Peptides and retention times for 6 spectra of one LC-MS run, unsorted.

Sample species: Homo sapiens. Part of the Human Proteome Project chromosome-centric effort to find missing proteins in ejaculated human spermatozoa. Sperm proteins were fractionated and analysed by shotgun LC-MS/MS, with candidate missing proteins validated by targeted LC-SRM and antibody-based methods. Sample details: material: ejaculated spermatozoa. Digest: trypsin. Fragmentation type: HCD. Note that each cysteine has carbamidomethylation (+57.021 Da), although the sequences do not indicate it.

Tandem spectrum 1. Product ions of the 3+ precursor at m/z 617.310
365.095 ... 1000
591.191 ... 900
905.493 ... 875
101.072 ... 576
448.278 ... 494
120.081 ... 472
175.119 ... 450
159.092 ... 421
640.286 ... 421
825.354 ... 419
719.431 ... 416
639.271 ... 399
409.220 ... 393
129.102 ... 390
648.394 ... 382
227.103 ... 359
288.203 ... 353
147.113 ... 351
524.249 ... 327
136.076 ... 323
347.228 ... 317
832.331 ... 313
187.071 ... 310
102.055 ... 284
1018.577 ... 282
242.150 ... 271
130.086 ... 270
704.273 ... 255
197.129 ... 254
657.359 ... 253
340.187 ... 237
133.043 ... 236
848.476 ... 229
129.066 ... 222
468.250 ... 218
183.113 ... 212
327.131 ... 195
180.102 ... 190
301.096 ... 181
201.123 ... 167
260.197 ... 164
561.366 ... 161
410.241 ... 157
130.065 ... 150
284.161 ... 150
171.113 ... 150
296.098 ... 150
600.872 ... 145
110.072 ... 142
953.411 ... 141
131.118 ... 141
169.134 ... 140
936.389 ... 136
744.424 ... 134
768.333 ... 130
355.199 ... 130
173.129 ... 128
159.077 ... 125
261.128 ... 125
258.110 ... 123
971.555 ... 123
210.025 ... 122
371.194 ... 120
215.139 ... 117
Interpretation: M[+15.9949]GCPELQIGEASITSLK
Posterior probability: 0.90
Fragment ions: 147.113 y1 +K; 260.197 y2 +L; 347.228 y3 +S; 448.278 y4 +T; 561.366 y5 +I; 648.394 y6 +S; 719.431 y7 +A; 848.476 y8 +E; 905.493 y9 +G; 1018.577 y10 +I; 365.095 b3 +M[+15.9949]GC; 591.191 b5 +PE; 704.273 b6 +L; 832.331 b7 +Q; 129.102 y1-H2O; 130.086 y1-NH3; 301.096 b3-CH4SO; 768.333 b7-CH4SO; 258.110 int GEA; 340.187 int PEL; 371.194 int ELQ; 101.072 imm. Q; 102.055 imm. E; 133.043 imm. C(cam)
Likely also present: VPDGSTTLQQWDDFSR [z=3] - 175.119 y1; 197.129 b2; 409.220 y3; 524.249 y4; 639.271 y5; 825.354 y6; 953.411 y7
Eluted at 43.0 min

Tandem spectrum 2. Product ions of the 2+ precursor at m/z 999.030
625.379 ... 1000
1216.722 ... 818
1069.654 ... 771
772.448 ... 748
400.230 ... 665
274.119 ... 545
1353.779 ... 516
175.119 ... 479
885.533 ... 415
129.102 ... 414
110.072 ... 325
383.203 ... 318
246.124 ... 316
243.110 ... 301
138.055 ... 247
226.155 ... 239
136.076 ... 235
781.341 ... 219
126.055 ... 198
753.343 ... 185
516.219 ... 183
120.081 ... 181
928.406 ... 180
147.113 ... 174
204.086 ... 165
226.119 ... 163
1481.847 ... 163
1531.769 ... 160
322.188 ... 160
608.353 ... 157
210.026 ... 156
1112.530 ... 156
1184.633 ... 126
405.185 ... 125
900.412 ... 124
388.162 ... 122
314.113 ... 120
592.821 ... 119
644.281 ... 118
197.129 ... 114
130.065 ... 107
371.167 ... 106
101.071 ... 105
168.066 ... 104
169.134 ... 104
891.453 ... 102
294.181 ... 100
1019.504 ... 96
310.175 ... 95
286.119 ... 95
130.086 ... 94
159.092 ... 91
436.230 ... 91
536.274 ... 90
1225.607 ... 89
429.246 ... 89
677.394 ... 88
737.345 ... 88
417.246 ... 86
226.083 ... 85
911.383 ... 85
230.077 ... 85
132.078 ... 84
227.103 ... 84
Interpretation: SWNQQHFALLFPKPQR
Posterior probability: 0.99
Fragment ions: 175.119 y1 +R; 400.230 y3 +PQ; 625.379 y5 +PK; 772.448 y6 +F; 885.533 y7 +L; 1069.654 y9 +AL; 1216.722 y10 +F; 1353.779 y11 +H; 677.394 y11++; 1481.847 y12 +Q; 274.119 b2 +SW; 388.162 b3 +N; 516.219 b4 +Q; 644.281 b5 +Q; 781.341 b6 +H; 928.406 b7 +F; 1112.530 b9 +AL; 1225.607 b10 +L; 383.203 y3-NH3; 608.353 y5-NH3; 911.383 b7-NH3; 246.124 a2; 753.343 a6; 900.412 a7; 226.119 int PQ; 226.155 int PK; 243.110 int NQ; 371.167 int NQQ; 101.071 imm. Q; 110.072 imm. H; 120.081 imm. F; 159.092 imm. W
Eluted at 38.2 min

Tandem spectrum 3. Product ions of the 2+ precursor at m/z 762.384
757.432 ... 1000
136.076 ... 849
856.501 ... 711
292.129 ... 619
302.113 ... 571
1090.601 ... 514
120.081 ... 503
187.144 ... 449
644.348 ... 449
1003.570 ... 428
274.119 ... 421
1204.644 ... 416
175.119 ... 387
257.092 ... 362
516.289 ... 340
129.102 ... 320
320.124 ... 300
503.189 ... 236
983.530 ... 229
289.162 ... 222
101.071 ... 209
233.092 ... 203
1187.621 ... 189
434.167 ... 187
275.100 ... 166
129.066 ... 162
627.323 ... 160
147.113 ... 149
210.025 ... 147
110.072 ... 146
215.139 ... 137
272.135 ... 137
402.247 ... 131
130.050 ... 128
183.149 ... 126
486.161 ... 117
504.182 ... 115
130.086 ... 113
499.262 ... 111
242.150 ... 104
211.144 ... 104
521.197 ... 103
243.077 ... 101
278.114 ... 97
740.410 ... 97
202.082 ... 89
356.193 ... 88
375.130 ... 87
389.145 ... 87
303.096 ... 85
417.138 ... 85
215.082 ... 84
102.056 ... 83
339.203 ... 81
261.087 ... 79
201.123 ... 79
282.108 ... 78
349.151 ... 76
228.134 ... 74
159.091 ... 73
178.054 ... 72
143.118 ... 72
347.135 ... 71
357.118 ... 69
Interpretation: [+42.0106]-NYNSFVLQNLNR
Posterior probability: 0.99
Fragment ions: 175.119 y1 +R; 289.162 y2 +N; 402.247 y3 +L; 516.289 y4 +N; 644.348 y5 +Q; 757.432 y6 +L; 856.501 y7 +V; 1003.570 y8 +F; 1090.601 y9 +S; 1204.644 y10 +N; 320.124 b2 +[+42.0106]-NY; 434.167 b3 +N; 521.197 b4 +S; 272.135 y2-NH3; 499.262 y4-NH3; 627.323 y5-NH3; 740.410 y6-NH3; 1187.621 y10-NH3; 302.113 b2-H2O; 303.096 b2-NH3; 417.138 b3-NH3; 503.189 b4-H2O; 129.066 a1; 292.129 a2; 202.082 int NS; 228.134 int NL; 242.150 int LQ; 278.114 int YN; 349.151 int NSF; 356.193 int LQN; 101.071 imm. Q; 120.081 imm. F; 136.076 imm. Y
Eluted at 45.1 min

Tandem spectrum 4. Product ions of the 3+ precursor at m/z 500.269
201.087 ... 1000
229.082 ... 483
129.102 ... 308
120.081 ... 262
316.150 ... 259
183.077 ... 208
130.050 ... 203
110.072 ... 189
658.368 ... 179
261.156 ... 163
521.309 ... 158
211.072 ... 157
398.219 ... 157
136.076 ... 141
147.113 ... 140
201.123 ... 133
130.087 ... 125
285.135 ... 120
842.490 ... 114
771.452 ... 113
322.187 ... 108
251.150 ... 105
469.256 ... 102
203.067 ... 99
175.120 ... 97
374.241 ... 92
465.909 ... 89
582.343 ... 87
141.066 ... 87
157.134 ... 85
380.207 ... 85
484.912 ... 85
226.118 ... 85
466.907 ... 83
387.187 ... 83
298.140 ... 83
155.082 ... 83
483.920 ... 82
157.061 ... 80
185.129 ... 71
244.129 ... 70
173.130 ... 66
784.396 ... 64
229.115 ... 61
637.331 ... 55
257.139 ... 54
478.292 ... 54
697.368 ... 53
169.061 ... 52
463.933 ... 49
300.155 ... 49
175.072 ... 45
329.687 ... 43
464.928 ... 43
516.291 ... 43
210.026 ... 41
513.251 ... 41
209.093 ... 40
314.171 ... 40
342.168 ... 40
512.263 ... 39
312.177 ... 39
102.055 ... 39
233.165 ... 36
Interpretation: [+42.0106]-DALSDLALHFLNK
Posterior probability: 0.99
Fragment ions: 147.113 y1 +K; 261.156 y2 +N; 374.241 y3 +L; 521.309 y4 +F; 658.368 y5 +H; 329.687 y5++; 771.452 y6 +L; 842.490 y7 +A; 478.292 y8++ +L; 229.082 b2 +[+42.0106]-DA; 342.168 b3 +L; 129.102 y1-H2O; 130.087 y1-NH3; 244.129 y2-NH3; 211.072 b2-H2O; 130.050 a1; 201.087 a2; 314.171 a3; 157.134 int AL-CO; 173.130 int LS-CO; 175.072 int SD-CO; 185.129 int AL; 201.123 int LS; 203.067 int SD; 251.150 int LH; 257.139 int HF-CO; 285.135 int HF; 298.140 int LSD-H2O; 300.155 int DLA; 316.150 int LSD; 322.187 int ALH; 387.187 int ALSD; 398.219 int LHF; 469.256 int ALHF; 512.263 int HFLN; 110.072 imm. H; 120.081 imm. F
Eluted at 54.9 min

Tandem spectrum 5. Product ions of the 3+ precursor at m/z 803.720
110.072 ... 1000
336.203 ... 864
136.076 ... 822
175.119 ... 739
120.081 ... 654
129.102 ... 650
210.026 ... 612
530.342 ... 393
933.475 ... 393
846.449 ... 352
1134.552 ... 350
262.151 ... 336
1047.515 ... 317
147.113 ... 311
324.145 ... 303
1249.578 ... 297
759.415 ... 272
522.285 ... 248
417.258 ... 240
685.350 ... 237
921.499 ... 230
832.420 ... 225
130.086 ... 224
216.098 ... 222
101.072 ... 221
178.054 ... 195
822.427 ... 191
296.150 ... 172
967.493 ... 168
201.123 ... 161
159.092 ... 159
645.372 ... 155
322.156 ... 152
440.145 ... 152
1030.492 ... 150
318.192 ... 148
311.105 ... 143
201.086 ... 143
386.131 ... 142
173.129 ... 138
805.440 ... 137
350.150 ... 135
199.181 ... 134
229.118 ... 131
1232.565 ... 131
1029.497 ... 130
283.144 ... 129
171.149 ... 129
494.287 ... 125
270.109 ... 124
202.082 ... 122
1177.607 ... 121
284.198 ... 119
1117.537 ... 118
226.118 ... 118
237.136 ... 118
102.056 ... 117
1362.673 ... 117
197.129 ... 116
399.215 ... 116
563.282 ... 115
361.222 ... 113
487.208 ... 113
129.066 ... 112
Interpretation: VVHWYFSQLDSNSSNDINKR
Posterior probability: 0.90
Fragment ions: 175.119 y1 +R; 417.258 y3 +NK; 530.342 y4 +I; 645.372 y5 +D; 759.415 y6 +N; 846.449 y7 +S; 933.475 y8 +S; 1134.552 y10 +SN; 1249.578 y11 +D; 336.203 b3 +VVH; 522.285 b4 +W; 685.350 b5 +Y; 832.420 b6 +F; 1047.515 b8 +SQ; 1362.673 b11 +LDS; 1117.537 y10-NH3; 1232.565 y11-NH3; 318.192 b3-H2O; 1029.497 b8-H2O; 1030.492 b8-NH3; 171.149 a2; 494.287 a4; 201.123 int LD-CO; 202.082 int SN; 216.098 int SQ; 229.118 int LD; 237.136 int VH; 296.150 int HW-CO; 322.156 int WY-CO; 324.145 int HW; 350.150 int WY; 487.208 int HWY; 101.072 imm. Q; 110.072 imm. H; 120.081 imm. F; 136.076 imm. Y; 159.092 imm. W
Eluted at 35.3 min

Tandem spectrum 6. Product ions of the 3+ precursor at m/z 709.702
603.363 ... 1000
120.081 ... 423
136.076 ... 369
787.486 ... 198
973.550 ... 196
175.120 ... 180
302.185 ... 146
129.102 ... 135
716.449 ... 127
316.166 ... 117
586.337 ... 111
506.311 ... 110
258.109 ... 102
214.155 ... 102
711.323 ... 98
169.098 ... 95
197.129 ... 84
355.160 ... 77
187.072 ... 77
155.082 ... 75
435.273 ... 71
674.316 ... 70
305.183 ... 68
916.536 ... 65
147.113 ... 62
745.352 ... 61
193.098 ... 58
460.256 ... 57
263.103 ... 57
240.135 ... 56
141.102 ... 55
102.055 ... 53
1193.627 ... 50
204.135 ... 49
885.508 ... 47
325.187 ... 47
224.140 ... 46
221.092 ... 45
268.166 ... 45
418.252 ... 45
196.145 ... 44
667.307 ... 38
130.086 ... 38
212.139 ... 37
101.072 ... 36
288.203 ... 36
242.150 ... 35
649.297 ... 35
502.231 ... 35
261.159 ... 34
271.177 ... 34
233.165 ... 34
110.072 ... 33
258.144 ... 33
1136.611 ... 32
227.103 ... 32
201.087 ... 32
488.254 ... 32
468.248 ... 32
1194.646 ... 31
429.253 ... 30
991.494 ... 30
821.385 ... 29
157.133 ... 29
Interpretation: EKDFFPGLGYGEAIPAFLR
Posterior probability: 0.99
Fragment ions: 175.120 y1 +R; 288.203 y2 +L; 435.273 y3 +F; 506.311 y4 +A; 603.363 y5 +P; 302.185 y5++; 716.449 y6 +I; 787.486 y7 +A; 916.536 y8 +E; 973.550 y9 +G; 1136.611 y10 +Y; 1193.627 y11 +G; 258.144 b2 +EK; 667.307 b5 +DFF; 821.385 b7 +PG; 991.494 b9 +LG; 271.177 y2-NH3; 586.337 y5-NH3; 240.135 b2-H2O; 355.160 b3-H2O; 502.231 b4-H2O; 649.297 b5-H2O; 102.055 a1; 141.102 int PA-CO; 155.082 int PG; 169.098 int PA; 187.072 int GE; 193.098 int GY-CO; 201.087 int EA; 221.092 int GY; 233.165 int FL-CO; 258.109 int GEA; 261.159 int FL; 263.103 int DF; 268.166 int PGL; 316.166 int PAF; 325.187 int PGLG; 429.253 int IPAF; 488.254 int PGLGY; 120.081 imm. F; 136.076 imm. Y
Eluted at 57.6 min